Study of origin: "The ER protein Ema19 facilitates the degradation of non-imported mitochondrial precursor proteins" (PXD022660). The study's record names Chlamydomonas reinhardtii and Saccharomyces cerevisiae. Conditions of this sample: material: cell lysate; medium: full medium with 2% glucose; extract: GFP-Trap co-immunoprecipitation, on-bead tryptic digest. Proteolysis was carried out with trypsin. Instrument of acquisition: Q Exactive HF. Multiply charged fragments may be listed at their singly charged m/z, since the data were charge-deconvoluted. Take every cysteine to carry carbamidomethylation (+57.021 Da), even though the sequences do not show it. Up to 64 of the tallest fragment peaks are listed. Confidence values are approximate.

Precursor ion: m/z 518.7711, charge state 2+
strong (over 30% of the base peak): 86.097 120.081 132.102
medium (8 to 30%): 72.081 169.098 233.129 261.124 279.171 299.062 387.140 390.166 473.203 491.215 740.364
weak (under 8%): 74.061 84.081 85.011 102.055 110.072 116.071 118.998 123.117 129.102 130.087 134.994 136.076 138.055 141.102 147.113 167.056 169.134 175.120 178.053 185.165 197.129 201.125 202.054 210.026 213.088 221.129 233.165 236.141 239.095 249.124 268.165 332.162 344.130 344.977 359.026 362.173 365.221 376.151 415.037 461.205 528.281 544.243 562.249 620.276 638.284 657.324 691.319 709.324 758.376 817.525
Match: APVPYETFI
Probability: 0.99
Competing matches: none
Modifications: none
Elemental formula: C51H73N9O14
Calculated monoisotopic mass: 1035.5277 Da
Matched intensity: 72%
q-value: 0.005
Cleavage: one end was not made by the enzyme
Stretches of unproven order: A1-P2
Assignments:
  132.102 y1+ +I
  279.171 y2+ +F
  169.098 b2+ +AP
  268.165 b3+ +V
  365.221 b4+ +P
  528.281 b5+ +Y
  657.324 b6+ +E
  758.376 b7+ +T
  740.364 b7-H2O+
  141.102 a2+
  169.134 int(PV-CO)
  197.129 int(PV)
  221.129 int(TF-CO)
  233.129 int(PY-CO)
  249.124 int(TF)
  261.124 int(PY)
  390.166 int(PYE)
  491.215 int(PYET)
  638.284 int(PYETF)
  72.081 V immonium
  74.061 T immonium
  86.097 L/I immonium
  102.055 E immonium
  120.081 F immonium
  136.076 Y immonium